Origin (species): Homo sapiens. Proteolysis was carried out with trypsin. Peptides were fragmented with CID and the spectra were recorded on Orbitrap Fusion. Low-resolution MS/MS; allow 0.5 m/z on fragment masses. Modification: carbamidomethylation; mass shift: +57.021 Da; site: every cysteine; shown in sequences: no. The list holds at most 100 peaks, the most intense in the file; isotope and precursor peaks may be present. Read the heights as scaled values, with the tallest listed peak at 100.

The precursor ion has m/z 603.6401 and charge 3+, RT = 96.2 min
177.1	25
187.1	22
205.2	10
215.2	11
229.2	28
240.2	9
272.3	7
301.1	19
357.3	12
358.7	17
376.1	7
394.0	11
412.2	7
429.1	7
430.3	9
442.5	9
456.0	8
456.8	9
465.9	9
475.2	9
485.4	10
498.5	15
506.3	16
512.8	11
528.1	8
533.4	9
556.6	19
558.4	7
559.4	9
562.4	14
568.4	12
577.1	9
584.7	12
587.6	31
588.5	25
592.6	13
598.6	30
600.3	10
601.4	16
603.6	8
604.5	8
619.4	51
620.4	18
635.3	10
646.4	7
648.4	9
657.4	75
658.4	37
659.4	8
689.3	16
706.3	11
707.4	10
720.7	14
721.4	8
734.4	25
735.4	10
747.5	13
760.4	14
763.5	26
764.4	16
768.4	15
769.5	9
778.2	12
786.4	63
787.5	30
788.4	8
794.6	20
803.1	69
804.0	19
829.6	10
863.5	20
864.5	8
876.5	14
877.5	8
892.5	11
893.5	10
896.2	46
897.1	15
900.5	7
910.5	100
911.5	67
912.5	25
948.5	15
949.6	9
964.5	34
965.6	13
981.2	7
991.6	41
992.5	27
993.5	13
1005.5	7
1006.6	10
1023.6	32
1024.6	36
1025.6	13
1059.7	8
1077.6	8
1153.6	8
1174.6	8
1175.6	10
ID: GFSDKLDFLEGDQKPL
Est. probability: 99%
Calculated mass: 1807.8992 Da | Explained intensity: 40% | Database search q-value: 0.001 | Protein: Probable rRNA-processing protein EBP2 (EBNA1BP2, Q99848) | Location: 205-220 | Observed mass: 1807.898 Da | Specificity: one end was not made by the enzyme | Residues whose order the peaks leave open: S3-L6, P15-L16
Labelled peaks: 177.1 is a2, 187.1 is b2-H2O, 205.2 is b2, 229.2 is y2, 357.3 is y3, 456.0 is b8 2+, 485.4 is y4, 577.1 is b10 2+, 600.3 is y5, 648.4 is b6, 657.4 is y6, 658.4 is y6 13C, 763.5 is b7, 764.4 is b7 13C, 768.4 is y7-H2O, 769.5 is y7-H2O 13C, 786.4 is y7, 787.5 is y7 13C, 803.1 is y14 2+, 876.5 is y15 2+, 892.5 is b8-H2O, 910.5 is b8, 911.5 is b8 13C, 1005.5 is b9-H2O, 1023.6 is b9